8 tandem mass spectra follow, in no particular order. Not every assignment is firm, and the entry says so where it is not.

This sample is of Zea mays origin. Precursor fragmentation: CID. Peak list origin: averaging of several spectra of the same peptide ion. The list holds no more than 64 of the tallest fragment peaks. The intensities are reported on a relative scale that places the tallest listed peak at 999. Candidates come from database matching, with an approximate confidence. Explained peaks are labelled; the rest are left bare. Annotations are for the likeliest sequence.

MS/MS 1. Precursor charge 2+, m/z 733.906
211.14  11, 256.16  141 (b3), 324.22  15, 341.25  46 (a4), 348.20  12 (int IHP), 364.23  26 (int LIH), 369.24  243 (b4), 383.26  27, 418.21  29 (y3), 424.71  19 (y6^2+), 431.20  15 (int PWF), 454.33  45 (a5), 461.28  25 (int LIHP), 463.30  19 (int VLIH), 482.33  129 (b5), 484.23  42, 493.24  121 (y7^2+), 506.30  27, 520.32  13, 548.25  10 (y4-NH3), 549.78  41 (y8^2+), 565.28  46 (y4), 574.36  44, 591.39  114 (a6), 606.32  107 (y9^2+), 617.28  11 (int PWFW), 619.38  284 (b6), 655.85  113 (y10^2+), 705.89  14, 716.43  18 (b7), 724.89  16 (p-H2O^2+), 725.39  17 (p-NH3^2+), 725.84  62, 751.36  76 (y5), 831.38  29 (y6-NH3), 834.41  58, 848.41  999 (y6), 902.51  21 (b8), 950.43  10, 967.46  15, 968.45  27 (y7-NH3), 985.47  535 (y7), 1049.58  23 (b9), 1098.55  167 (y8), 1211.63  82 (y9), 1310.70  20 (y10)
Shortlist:
1. GVVLIHPWFWGR (confidence 0.99)
Modifications: none
Calculated mass: 1465.7983 Da
Order not fixed by the main ion series: G1-V2, W10-R12

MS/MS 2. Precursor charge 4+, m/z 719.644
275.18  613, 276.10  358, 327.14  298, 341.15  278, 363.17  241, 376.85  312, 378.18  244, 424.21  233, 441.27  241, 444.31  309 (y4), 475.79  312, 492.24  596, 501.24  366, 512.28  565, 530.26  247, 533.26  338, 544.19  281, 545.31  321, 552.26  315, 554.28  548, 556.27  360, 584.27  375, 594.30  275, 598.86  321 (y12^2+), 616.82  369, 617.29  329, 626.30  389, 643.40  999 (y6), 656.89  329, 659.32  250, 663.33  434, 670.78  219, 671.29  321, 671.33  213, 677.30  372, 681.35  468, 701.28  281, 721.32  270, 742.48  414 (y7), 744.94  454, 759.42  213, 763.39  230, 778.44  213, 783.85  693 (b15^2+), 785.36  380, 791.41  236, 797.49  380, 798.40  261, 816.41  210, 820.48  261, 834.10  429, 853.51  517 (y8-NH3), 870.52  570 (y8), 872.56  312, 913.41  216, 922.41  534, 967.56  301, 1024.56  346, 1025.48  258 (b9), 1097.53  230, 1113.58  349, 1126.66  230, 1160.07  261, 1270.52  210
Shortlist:
1. ILAC(cam)MHGLEVGAEANLAAAIQVAQLALK (confidence 0.90)
Modifications: carbamidomethylation on C4
Calculated mass: 2874.5460 Da
Order not fixed by the main ion series: I1-E9, V10-N15, A17-I20, A23-Q24, L25-K28

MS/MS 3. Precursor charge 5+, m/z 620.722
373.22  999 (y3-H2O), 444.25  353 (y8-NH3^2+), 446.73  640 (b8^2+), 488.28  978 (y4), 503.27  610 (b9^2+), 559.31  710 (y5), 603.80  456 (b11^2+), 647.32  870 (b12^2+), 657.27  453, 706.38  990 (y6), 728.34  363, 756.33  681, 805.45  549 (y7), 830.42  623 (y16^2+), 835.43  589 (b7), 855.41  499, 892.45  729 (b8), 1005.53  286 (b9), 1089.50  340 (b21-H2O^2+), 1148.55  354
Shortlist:
1. KQHEVNVGISNSFGFGGHNSVVVFAPFKP (confidence 0.90)
Modifications: none
Calculated mass: 3098.5726 Da
Order not fixed by the main ion series: K1-V7, S10-N11, G14-V22, P26-P29

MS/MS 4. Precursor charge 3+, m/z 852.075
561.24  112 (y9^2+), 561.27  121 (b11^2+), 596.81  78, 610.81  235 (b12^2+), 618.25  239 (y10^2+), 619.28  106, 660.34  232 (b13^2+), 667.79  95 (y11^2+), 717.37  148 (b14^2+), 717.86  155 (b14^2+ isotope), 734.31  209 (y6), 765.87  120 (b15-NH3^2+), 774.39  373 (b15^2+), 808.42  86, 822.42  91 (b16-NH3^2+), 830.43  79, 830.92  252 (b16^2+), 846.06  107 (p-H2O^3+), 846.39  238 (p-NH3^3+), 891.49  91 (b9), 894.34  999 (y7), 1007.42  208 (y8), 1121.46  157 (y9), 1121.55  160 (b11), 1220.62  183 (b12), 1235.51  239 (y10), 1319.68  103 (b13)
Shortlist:
1. GVLNIVHGTN(deam)DVVNNIC(cam)DDEDIK (confidence 0.65)
2. GVLN(deam)IVHGTNDVVNNIC(cam)DDEDIK (confidence 0.20)

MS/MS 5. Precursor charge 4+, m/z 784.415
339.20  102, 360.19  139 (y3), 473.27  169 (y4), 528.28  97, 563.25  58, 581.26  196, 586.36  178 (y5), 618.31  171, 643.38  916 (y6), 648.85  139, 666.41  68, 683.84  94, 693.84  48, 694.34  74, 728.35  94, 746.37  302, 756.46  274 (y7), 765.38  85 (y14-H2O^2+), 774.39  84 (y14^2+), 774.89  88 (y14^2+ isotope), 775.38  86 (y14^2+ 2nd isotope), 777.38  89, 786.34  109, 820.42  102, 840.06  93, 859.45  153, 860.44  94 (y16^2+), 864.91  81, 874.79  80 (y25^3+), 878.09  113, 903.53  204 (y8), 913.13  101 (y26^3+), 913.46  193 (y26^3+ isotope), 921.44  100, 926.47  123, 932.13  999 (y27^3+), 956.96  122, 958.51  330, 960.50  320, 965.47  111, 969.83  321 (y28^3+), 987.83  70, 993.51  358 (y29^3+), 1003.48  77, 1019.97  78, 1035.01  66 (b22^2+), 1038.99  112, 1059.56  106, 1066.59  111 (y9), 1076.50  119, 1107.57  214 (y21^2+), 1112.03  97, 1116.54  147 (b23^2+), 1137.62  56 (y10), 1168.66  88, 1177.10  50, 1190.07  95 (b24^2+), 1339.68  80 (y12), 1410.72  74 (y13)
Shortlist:
1. GVAIGN(deam)GLTHPVAQVATHADSAYFLGLLNAR (confidence 0.98)
Modifications: deamidation on N6
Calculated mass: 3133.6309 Da
Order not fixed by the main ion series: G1-V2, G7-H10, P11-V15, A16-T17, D20-S21, N29-R31

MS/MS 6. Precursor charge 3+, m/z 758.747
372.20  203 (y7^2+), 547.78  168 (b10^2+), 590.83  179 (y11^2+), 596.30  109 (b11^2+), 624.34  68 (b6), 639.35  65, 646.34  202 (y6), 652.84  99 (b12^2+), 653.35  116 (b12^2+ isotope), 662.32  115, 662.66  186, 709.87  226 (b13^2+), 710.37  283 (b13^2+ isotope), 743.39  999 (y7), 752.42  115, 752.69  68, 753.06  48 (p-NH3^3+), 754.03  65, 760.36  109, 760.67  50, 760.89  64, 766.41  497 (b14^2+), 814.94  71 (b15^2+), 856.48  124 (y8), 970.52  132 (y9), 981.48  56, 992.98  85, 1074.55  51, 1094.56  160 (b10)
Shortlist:
1. KVTTGHPMELPINLPPLSSSR (confidence 0.90)
Modifications: none
Calculated mass: 2273.2202 Da
Order not fixed by the main ion series: K1-H6, P7-L10, P16-R21

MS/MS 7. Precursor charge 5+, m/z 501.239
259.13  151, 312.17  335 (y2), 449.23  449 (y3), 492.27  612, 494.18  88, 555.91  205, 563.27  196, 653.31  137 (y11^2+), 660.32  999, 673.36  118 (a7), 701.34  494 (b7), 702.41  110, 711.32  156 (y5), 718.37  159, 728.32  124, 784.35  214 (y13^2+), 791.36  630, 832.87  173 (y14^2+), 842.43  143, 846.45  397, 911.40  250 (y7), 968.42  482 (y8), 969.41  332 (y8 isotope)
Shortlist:
1. KQNATASHPDFLSHGAEFDHHR (confidence 0.90)
Modifications: none
Calculated mass: 2501.1585 Da
Order not fixed by the main ion series: K1-S7, D10-F11, L12-H14, A16-E17, F18-D19, H21-R22

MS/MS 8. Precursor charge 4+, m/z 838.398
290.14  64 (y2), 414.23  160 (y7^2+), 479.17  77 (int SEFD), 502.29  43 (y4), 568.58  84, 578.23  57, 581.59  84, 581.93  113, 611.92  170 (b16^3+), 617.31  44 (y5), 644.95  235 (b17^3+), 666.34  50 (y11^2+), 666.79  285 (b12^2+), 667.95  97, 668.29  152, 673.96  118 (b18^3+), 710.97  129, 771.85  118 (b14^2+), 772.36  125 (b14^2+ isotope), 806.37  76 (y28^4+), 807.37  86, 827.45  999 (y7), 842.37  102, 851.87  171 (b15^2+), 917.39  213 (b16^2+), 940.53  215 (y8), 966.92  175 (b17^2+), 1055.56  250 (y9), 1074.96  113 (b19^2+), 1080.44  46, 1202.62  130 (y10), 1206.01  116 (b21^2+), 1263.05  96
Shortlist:
1. KMDNC(cam)KPC(cam)GGAIPLC(cam)MVSEFDLPLDLVDR (confidence 0.90)
Modifications: carbamidomethylation on C5, carbamidomethylation on C8 and carbamidomethylation on C15
Calculated mass: 3349.5637 Da
Order not fixed by the main ion series: M2-I12, P13-L14, P23-L24, L26-V27, D28-R29